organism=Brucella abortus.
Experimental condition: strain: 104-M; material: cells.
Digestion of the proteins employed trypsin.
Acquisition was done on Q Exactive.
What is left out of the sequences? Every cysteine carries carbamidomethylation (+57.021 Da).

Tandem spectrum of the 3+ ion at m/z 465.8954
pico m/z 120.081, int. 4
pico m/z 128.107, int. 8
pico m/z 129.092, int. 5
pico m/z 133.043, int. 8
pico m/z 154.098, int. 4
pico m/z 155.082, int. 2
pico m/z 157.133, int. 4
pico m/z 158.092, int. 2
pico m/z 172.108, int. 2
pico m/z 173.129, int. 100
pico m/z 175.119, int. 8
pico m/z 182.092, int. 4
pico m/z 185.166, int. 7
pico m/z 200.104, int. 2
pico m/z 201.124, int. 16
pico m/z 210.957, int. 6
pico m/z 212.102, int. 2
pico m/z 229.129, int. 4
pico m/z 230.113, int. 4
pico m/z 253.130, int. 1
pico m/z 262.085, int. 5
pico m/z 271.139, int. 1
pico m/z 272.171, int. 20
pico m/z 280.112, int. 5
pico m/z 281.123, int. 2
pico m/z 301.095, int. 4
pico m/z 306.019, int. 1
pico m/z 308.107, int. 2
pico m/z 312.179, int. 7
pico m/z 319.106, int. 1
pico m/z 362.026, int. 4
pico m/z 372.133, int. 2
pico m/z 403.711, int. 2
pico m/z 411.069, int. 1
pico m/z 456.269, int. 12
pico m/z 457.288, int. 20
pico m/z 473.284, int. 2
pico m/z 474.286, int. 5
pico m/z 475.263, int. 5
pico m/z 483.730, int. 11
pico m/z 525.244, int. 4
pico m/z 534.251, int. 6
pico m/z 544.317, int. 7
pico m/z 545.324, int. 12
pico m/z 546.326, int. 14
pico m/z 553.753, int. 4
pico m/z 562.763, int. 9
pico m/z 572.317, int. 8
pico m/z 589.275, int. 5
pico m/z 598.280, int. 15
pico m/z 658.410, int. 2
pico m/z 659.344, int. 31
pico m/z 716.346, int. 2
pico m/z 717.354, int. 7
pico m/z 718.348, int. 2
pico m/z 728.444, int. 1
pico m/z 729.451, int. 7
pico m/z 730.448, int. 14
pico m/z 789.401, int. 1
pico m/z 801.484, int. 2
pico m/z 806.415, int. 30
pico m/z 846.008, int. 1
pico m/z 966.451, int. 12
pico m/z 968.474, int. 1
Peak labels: 175.119 -> y1, 272.171 -> y2, 457.288 -> y4, 572.317 -> y5, 659.344 -> y6, 806.415 -> y7, 403.711 -> y7^2, 966.451 -> y8, 483.730 -> y8^2, 534.251 -> y9^2, 598.280 -> y11^2, 201.124 -> b2, 562.763 -> b11^2, 158.092 -> y1-NH3, 789.401 -> y7-NH3, 525.244 -> y9-H2O^2, 589.275 -> y11-H2O^2, 553.753 -> b11-H2O^2, 173.129 -> a2, 212.102 -> internal AGT-H2O, 230.113 -> internal AGT, 262.085 -> internal TC, 280.112 -> internal CF-CO, 301.095 -> internal GTC-H2O, 308.107 -> internal CF, 319.106 -> internal GTC, 120.081 -> immonium F, 133.043 -> immonium C(cam)
Peptide call: SIAGTCFSDGKPR
Probability correct: 0.99
Chemical formula: C58H94N18O20S
Explained intensity: 67%
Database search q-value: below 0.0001
From protein: D-3-phosphoglycerate dehydrogenase (serA-1, Q57BJ5)
Position in protein: 427-439
Taxon: Brucella abortus
Neutral mass: 1394.664 Da
Order not fixed by the main ion series: S1-I2, A3-G4, G10-K11